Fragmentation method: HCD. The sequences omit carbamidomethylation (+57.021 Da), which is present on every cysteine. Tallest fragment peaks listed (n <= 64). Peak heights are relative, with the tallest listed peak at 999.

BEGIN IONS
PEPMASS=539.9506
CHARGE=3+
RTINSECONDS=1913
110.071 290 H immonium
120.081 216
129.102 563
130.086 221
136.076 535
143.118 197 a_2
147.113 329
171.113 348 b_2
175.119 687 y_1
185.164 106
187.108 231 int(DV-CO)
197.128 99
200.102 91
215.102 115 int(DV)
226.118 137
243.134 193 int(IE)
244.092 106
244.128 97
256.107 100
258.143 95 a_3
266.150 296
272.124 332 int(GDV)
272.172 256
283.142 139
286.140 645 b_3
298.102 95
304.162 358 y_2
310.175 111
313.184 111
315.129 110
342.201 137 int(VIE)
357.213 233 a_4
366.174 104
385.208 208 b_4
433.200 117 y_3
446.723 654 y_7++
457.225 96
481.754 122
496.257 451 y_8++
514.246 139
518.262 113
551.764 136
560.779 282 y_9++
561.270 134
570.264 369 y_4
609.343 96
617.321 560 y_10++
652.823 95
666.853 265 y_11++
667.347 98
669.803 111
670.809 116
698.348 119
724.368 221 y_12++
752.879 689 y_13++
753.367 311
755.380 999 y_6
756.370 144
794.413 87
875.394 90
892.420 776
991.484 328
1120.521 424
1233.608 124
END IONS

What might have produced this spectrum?
LGDVIEVHGKHEER, near certain

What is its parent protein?
Alpha-crystallin B chain (CRYAB, P02511), residues 94 to 107.

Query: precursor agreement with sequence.
Error in ppm: +1.8 (calculated m/z 539.9496).